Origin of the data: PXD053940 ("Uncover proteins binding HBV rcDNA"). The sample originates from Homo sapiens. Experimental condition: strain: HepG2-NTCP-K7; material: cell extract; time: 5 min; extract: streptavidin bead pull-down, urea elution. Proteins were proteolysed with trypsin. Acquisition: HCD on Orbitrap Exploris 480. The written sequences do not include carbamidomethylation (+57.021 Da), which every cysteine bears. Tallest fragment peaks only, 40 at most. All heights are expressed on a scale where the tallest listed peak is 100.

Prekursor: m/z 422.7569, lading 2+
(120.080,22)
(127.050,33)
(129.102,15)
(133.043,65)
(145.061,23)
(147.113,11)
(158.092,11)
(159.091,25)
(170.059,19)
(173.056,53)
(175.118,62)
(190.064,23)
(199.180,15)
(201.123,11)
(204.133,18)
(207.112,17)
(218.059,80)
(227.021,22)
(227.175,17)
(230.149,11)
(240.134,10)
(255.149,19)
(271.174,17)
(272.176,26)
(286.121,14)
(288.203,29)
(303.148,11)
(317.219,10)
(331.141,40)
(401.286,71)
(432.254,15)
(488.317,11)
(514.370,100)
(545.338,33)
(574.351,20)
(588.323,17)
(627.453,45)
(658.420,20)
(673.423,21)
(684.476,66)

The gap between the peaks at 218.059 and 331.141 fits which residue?
The gap equals 113.082 and corresponds to leucine or isoleucine (L/I), which has a residue mass of 113.084.

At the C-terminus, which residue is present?
The residue is arginine (R).

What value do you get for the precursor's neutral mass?
843.499 Da; that is (m/z − 1.00728) times 2.

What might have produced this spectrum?
CGLLLLR
Certainty: high
Other candidates: none

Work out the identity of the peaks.
* 133.04 = a1
* 158.09 = y1-NH3
* 175.12 = y1
* 190.06 = a2
* 199.18 = int(LL-CO)
* 218.06 = b2
* 227.18 = int(LL)
* 271.17 = y2-NH3
* 288.20 = y2
* 303.15 = a3
* 331.14 = b3
* 401.29 = y3
* 514.37 = y4
* 627.45 = y5
* 684.48 = y6